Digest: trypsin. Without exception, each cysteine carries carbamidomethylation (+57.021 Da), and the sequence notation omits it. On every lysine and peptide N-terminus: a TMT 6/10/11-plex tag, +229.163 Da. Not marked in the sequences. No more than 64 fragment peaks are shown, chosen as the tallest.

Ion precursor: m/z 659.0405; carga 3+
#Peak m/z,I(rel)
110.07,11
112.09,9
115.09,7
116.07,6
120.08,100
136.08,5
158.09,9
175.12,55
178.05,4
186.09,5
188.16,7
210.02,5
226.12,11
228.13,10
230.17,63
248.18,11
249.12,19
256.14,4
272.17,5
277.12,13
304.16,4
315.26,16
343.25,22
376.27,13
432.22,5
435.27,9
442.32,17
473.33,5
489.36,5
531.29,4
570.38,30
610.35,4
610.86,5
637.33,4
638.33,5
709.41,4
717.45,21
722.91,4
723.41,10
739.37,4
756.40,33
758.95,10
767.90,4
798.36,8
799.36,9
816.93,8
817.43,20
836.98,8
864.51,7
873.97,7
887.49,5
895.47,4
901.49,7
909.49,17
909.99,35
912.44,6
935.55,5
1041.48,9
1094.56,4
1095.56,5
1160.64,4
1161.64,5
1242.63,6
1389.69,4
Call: IVQFFAQRPQVQER
ID confidence: 99%
Competing matches: -
Mods: only the fixed ones
Chemical formula: C87[13C]4H144N25[15N]O23
Calculated mass: 1974.1002 Da
Explained intensity: 59%
Cleavages seen: 11 of 13
Neutral mass: 1974.100 Da
Residues the ladder does not order: Q7-R8, P9-Q10
Fragment matches: 175.12 -> y1, 304.16 -> y2, 432.22 -> y3, 531.29 -> y4, 756.40 -> y6, 816.93 -> y13^2, 343.25 -> b1, 442.32 -> b2, 570.38 -> b3, 717.45 -> b4, 864.51 -> b5, 935.55 -> b6, 610.35 -> b8^2, 722.91 -> b10^2, 158.09 -> y1-NH3, 739.37 -> y6-NH3, 895.47 -> y7-NH3, 1094.56 -> y9-NH3, 315.26 -> a1, 226.12 -> int. PQ, 228.13 -> int. VQ, 112.09 -> imm(R-NH3), 120.08 -> imm(F), 230.17 -> whole tag, 610.86 -> b8^2 isotope, 1095.56 -> y9-NH3 isotope